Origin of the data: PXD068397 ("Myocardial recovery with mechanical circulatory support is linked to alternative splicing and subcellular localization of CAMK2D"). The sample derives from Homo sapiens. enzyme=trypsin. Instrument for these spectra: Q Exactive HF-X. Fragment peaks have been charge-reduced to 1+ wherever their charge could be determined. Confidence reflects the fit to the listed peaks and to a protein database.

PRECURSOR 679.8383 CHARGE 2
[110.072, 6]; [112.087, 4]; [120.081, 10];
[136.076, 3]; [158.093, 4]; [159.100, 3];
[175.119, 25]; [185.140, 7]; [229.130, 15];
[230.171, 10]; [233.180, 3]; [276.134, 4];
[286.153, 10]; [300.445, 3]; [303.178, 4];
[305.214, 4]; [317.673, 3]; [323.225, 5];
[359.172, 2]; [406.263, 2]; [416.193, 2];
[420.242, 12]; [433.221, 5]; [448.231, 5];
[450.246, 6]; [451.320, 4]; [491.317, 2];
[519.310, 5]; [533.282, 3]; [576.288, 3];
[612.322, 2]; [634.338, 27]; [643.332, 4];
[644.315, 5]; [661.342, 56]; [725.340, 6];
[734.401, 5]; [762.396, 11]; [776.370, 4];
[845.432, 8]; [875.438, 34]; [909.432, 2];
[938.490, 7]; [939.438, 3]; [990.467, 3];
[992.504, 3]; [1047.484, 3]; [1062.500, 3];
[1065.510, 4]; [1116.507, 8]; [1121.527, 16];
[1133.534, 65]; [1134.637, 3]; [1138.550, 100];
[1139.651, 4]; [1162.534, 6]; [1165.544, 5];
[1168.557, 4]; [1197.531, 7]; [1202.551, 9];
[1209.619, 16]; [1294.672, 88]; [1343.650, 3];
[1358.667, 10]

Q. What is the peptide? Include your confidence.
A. [+304.2071]-DVDQM[+15.9949]FQR
ID confidence: 99%

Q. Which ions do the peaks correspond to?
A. 112.087 Imm-R-NH3; 120.081 Imm-F; 158.093 y1-NH3; 175.119 y1; 286.153 y2-NH3; 303.178 y2; 305.214 whole tag; 420.242 b1; 433.221 y3-NH3; 450.246 y3; 491.317 a2; 519.310 b2; 533.282 y4-CH4SO; 634.338 b3; 661.342 y5-CH4SO; 725.340 y5; 734.401 a4; 762.396 b4; 776.370 y6-CH4SO; 845.432 b5-CH4SO; 875.438 y7-CH4SO; 909.432 b5; 939.438 y7; 992.504 b6-CH4SO; 1358.667 precursor

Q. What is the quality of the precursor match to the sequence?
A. theoretical_mz=679.8383; error=0.0 ppm.

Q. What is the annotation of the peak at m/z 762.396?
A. For m/z 762.396, the assignment is b4: the first 4 residues (DVDQ), charge 1+.

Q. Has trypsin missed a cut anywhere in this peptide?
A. No.

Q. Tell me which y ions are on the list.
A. y1, y2, y3, y5 and y7.